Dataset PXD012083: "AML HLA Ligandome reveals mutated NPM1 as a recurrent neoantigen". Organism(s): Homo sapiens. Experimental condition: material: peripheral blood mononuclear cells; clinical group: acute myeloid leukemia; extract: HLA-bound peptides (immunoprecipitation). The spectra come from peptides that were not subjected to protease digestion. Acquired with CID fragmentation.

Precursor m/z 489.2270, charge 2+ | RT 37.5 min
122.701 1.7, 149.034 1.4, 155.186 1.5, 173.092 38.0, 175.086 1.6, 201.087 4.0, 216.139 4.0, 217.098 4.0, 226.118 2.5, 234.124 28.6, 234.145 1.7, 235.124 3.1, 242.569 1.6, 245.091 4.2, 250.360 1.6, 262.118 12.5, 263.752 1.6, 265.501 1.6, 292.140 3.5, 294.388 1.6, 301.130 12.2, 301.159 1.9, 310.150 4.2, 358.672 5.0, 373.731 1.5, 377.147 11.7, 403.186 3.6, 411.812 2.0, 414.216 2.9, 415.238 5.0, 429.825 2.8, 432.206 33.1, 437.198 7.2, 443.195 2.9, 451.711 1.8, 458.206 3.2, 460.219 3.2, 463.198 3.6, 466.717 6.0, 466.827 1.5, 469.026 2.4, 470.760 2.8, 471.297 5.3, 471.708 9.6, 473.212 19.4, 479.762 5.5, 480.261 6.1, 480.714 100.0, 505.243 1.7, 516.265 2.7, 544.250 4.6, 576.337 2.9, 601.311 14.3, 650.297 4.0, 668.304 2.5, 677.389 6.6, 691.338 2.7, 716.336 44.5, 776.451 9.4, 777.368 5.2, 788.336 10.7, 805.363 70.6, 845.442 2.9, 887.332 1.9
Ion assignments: p-NH3++ at 480.714, b6 at 805.363, y6 at 716.336, y2 at 173.092, y7++ at 432.206, a2 at 234.124, y4 at 473.212, y5 at 601.311, b2 at 262.118, int YH at 301.130, b3 at 377.147, b6-NH3 at 788.336, a6 at 777.368, y6++ at 358.672, int DKYH at 544.250, y3 at 310.150, b2-NH3 at 245.091, b5-H2O at 650.297, b6++ at 403.186, y3-H2O at 292.140, b7-NH3++ at 443.195, b5 at 668.304, y5++ at 301.159, b7++ at 451.711, b4 at 505.243
Call: NFDKYHPG
Assignment confidence: very high, 99%
Lower-ranked matches: none
Modified residues: none
Molecular formula: C45H60N12O13
Monoisotopic mass: 976.4403 Da
Bond coverage: 7 of 7
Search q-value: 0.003
Protein's organism: Homo sapiens
Measured neutral mass: 976.439 Da
Stretches of unproven order: none